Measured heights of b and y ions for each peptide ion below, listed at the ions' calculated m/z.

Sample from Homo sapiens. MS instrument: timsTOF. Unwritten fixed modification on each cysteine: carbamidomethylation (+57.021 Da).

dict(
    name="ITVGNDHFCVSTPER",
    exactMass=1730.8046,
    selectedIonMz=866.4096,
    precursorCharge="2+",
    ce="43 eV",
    mz_values=np.array([502.262, 589.294, 600.299, 688.362, 737.358, 848.393, 995.461, 1044.457]),
    intensity_values=np.array([100, 34, 95, 53, 68, 91, 30, 49]),
    annotation=["y4+", "y5+", "b6+", "y6+", "b7+", "y7+", "y8+", "b9+"]
)

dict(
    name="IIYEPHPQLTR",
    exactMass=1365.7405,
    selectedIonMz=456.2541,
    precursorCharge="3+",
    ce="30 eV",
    mz_values=np.array([376.214, 389.251, 517.309, 570.793, 614.362, 751.421, 848.474]),
    intensity_values=np.array([99, 21, 23, 34, 100, 58, 46]),
    annotation=["y6++", "y3+", "y4+", "y9++", "y5+", "y6+", "y7+"]
)

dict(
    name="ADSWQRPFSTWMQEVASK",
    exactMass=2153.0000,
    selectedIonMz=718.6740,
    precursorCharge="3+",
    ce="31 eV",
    mz_values=np.array([305.182, 489.739, 533.293, 538.251, 588.241, 588.775, 661.352, 681.815, 705.840, 744.342, 783.890, 792.392, 847.920, 940.959, 978.471, 984.475, 988.464, 1041.989, 1075.496, 1079.519, 1166.551, 1176.543]),
    intensity_values=np.array([58, 47, 84, 91, 60, 52, 99, 100, 47, 18, 97, 61, 9, 18, 35, 47, 34, 42, 19, 46, 19, 22]),
    annotation=["y3+", "y8++", "y5+", "b9++", "b5+", "b10++", "y6+", "b11++", "y12++", "b6+", "y13++", "y7+", "y14++", "y15++", "y8+", "y16++", "b8+", "y17++", "b9+", "y9+", "y10+", "b10+"]
)

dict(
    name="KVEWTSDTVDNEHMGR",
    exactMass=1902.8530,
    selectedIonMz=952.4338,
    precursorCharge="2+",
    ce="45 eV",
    mz_values=np.array([363.181, 543.293, 731.372, 743.325, 846.399, 858.352, 957.421, 1161.542, 1173.495, 1260.527, 1361.575, 1404.628]),
    intensity_values=np.array([10, 75, 38, 45, 63, 46, 70, 10, 91, 84, 52, 100]),
    annotation=["y3+", "b4+", "b6+", "y6+", "b7+", "y7+", "y8+", "b10+", "y10+", "y11+", "y12+", "b12+"]
)

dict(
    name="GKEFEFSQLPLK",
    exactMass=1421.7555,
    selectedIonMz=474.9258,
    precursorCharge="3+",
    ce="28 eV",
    mz_values=np.array([260.197, 357.250, 470.334, 591.277, 598.392, 685.424, 832.493]),
    intensity_values=np.array([100, 67, 54, 28, 50, 57, 59]),
    annotation=["y2+", "y3+", "y4+", "b5+", "y5+", "y6+", "y7+"]
)

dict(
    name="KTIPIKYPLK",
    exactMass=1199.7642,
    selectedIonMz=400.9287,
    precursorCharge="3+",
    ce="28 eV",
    mz_values=np.array([260.197, 341.237, 343.234, 357.250, 440.287, 520.313, 553.371, 648.408, 761.492, 858.545]),
    intensity_values=np.array([100, 90, 62, 10, 59, 86, 73, 44, 69, 18]),
    annotation=["y2+", "b6++", "b3+", "y3+", "b4+", "y4+", "b5+", "y5+", "y6+", "y7+"]
)

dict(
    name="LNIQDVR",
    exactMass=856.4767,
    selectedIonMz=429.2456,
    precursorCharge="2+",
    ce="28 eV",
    mz_values=np.array([274.187, 341.218, 389.214, 517.273, 630.357, 744.400]),
    intensity_values=np.array([32, 13, 100, 54, 70, 54]),
    annotation=["y2+", "b3+", "y3+", "y4+", "y5+", "y6+"]
)

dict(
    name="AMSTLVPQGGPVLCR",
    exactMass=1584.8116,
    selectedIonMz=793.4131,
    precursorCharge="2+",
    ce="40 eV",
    mz_values=np.array([391.165, 504.249, 603.317, 700.370, 701.376, 758.398, 886.456, 983.509]),
    intensity_values=np.array([72, 52, 44, 78, 100, 57, 9, 62]),
    annotation=["b4+", "b5+", "b6+", "b7+", "y6+", "y7+", "y8+", "y9+"]
)

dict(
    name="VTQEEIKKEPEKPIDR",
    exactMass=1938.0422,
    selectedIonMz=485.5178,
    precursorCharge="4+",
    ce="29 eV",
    mz_values=np.array([314.692, 379.214, 403.230, 427.740, 500.283, 543.295, 556.309, 620.356, 628.378, 676.898, 700.351, 741.420, 757.420, 805.941, 854.473, 869.970, 983.516, 1111.611]),
    intensity_values=np.array([34, 46, 11, 41, 100, 66, 44, 61, 50, 51, 29, 27, 19, 20, 12, 31, 20, 18]),
    annotation=["y5++", "y6++", "y3+", "y7++", "y4+", "b9++", "y9++", "y10++", "y5+", "y11++", "b6+", "y12++", "y6+", "y13++", "y7+", "y14++", "y8+", "y9+"]
)

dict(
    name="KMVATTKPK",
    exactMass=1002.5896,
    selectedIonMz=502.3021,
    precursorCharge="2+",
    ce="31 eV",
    mz_values=np.array([372.261, 574.356, 632.344, 645.393, 744.461, 760.439, 875.502]),
    intensity_values=np.array([67, 100, 71, 52, 67, 43, 18]),
    annotation=["y3+", "y5+", "b6+", "y6+", "y7+", "b7+", "y8+"]
)

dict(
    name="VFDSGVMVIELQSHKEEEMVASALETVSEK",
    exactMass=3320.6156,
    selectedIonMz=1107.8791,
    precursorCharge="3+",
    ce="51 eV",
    mz_values=np.array([362.171, 363.187, 605.293, 692.346, 736.333, 835.402, 890.438, 963.499, 1002.483, 1034.536, 1095.016, 1123.054, 1318.671, 1359.172, 1480.733]),
    intensity_values=np.array([71, 31, 37, 53, 17, 51, 29, 59, 21, 100, 79, 58, 27, 72, 68]),
    annotation=["b3+", "y3+", "b6+", "y6+", "b7+", "b8+", "y16++", "y9+", "y18++", "y10+", "b19++", "y20++", "b12+", "y24++", "y27++"]
)

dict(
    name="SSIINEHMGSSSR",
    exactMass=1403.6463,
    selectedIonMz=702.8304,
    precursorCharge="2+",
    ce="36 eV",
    mz_values=np.array([288.155, 436.215, 493.237, 515.282, 624.277, 761.336, 781.384, 890.378, 1004.421, 1117.505]),
    intensity_values=np.array([11, 29, 65, 36, 100, 66, 66, 46, 85, 89]),
    annotation=["b3+", "y4+", "y5+", "b5+", "y6+", "y7+", "b7+", "y8+", "y9+", "y10+"]
)